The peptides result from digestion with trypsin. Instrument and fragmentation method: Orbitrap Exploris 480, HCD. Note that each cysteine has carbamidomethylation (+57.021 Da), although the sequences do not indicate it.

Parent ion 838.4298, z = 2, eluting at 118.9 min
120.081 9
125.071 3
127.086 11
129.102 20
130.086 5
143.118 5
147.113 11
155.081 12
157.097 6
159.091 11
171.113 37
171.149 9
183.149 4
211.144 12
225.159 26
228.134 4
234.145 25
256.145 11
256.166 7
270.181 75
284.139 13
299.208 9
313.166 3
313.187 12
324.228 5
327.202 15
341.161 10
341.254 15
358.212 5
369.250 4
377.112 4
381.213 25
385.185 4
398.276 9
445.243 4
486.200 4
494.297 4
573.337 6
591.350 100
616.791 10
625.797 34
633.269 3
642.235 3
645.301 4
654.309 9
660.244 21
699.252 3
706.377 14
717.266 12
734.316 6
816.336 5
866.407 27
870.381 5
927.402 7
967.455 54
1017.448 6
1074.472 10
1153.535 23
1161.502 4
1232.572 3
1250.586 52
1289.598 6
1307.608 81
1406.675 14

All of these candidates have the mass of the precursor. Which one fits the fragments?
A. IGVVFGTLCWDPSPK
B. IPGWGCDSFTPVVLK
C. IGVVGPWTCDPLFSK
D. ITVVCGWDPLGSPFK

C. Counting the matched b and y ions gives 8 for A, 2 for B, 17 for C and 1 for D.

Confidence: 0.99
Fragment assignments:
147.113 y_1
234.145 y_2
381.213 y_3
494.297 y_4
591.350 y_5
706.377 y_6
866.407 y_7
967.455 y_8
1153.535 y_9
1250.586 y_10
625.797 y_10²⁺
1307.608 y_11
654.309 y_11²⁺
1406.675 y_12
171.113 b_2
270.181 b_3
369.250 b_4
129.102 y_1-H2O
130.086 y_1-NH3
573.337 y_5-H2O
1232.572 y_10-H2O
616.791 y_10-H2O²⁺
1289.598 y_11-H2O
645.301 y_11-H2O²⁺
143.118 a_2
341.254 a_4
127.086 internal GP-CO
155.081 internal GP
157.097 internal GV
183.149 internal PL-CO
211.144 internal PL
256.145 internal PW-CO
256.166 internal GVV
284.139 internal PW
313.187 internal GVVG
341.161 internal GPW
358.212 internal PLF
377.112 internal TCD
385.185 internal PWT
445.243 internal PLFS
486.200 internal CDPL
660.244 internal PWTCD
120.081 F immonium
159.091 W immonium